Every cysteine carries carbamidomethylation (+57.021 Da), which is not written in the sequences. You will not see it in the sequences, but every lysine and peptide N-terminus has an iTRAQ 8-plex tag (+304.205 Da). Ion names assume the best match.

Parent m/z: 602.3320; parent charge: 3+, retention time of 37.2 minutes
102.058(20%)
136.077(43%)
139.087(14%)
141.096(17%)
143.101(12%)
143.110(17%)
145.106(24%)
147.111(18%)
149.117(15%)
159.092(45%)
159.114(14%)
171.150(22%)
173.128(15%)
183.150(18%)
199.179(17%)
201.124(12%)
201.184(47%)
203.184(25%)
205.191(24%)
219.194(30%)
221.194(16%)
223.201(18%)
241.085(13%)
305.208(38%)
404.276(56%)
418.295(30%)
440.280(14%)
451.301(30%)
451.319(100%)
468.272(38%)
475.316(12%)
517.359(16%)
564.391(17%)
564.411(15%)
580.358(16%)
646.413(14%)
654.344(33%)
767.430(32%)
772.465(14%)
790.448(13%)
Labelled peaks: y1 at 451.32; immonium W at 159.09; immonium Y at 136.08; b1 at 468.27; whole tag at 305.21; b2 at 654.34; b3 at 767.43; y2 at 580.36; a1 at 440.28
Shortlist: {"YWLISEEEK": "98%"}
Precursor error: -7.0 ppm
Cleavages seen: 5 of 8
Species: Felis catus
Neutral mass: 1803.974 Da

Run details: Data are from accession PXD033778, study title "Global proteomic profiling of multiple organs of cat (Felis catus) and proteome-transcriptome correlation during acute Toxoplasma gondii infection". The sample under study is from Felis catus. Enzymatic digestion was performed using trypsin. Note that the instrument was TripleTOF 5600.